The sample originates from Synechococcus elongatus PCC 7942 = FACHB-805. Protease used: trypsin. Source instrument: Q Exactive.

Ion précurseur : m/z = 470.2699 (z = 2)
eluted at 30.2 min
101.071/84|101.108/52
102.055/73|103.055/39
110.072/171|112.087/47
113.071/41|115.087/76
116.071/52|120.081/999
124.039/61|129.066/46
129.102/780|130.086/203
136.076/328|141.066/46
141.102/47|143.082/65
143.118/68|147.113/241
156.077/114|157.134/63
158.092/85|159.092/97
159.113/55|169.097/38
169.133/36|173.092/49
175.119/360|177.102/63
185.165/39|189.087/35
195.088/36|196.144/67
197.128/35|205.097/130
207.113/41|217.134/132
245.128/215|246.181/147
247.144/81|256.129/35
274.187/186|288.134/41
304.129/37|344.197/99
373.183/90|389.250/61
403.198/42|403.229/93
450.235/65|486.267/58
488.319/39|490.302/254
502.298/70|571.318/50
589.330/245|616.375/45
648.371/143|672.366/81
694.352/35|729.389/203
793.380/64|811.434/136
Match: KYSAPFVK
Certainty: confident, 98%
Error: +2.9 ppm; Backbone bonds with an ion: 5 of 7; From protein: Phycobiliprotein ApcE (apcE, P28035); Residues: 425-432; Neutral mass: 938.525 Da; Specificity: one end was not made by the enzyme; Stretches of unproven order: S3-A4, P5-F6
Ions assigned:
101.071/84 n/a|101.108/52 a1+
102.055/73 n/a|103.055/39 n/a
110.072/171 n/a|112.087/47 n/a
113.071/41 n/a|115.087/76 n/a
116.071/52 n/a|120.081/999 Imm-F
124.039/61 n/a|129.066/46 n/a
129.102/780 y1-H2O+|130.086/203 y1-NH3+
136.076/328 Imm-Y|141.066/46 n/a
141.102/47 n/a|143.082/65 n/a
143.118/68 n/a|147.113/241 y1+
156.077/114 n/a|157.134/63 n/a
158.092/85 n/a|159.092/97 n/a
159.113/55 n/a|169.097/38 n/a
169.133/36 n/a|173.092/49 n/a
175.119/360 n/a|177.102/63 n/a
185.165/39 n/a|189.087/35 n/a
195.088/36 n/a|196.144/67 n/a
197.128/35 n/a|205.097/130 n/a
207.113/41 n/a|217.134/132 n/a
245.128/215 n/a|246.181/147 y2+
247.144/81 n/a|256.129/35 internal SAP
274.187/186 n/a|288.134/41 n/a
304.129/37 n/a|344.197/99 internal PFV
373.183/90 n/a|389.250/61 n/a
403.198/42 internal SAPF|403.229/93 n/a
450.235/65 b4+|486.267/58 n/a
488.319/39 n/a|490.302/254 y4+
502.298/70 n/a|571.318/50 n/a
589.330/245 n/a|616.375/45 n/a
648.371/143 y6+|672.366/81 n/a
694.352/35 b6+|729.389/203 n/a
793.380/64 n/a|811.434/136 y7+